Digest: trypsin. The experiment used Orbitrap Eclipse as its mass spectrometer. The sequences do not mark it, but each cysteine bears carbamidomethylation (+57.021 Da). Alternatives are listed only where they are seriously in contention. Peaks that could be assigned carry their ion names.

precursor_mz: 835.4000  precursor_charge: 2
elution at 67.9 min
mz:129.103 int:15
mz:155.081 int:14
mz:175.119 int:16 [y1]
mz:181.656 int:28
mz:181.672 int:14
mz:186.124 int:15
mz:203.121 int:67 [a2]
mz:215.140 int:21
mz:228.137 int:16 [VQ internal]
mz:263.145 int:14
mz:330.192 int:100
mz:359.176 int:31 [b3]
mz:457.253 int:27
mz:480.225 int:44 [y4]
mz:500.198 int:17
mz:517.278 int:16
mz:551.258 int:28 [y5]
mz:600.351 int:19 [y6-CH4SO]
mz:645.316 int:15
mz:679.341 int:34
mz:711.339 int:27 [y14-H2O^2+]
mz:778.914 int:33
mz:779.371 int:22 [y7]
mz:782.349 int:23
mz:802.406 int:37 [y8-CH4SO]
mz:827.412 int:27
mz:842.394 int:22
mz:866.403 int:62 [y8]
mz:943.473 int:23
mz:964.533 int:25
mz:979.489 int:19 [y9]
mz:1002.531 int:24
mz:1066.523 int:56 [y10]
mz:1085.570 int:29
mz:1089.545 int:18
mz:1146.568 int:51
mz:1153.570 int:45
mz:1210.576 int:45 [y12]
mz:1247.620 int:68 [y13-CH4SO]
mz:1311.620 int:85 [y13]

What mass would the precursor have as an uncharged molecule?
1668.785 Da, the result of (m/z minus 1.00728) times 2.

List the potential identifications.
MVQTGSSLSDLASAM[+15.9949]R
Estimated probability: 0.99

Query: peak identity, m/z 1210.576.
Identity of m/z 1210.576: y12 - the last 12 residues (GSSLSDLASAMR), charge 1+.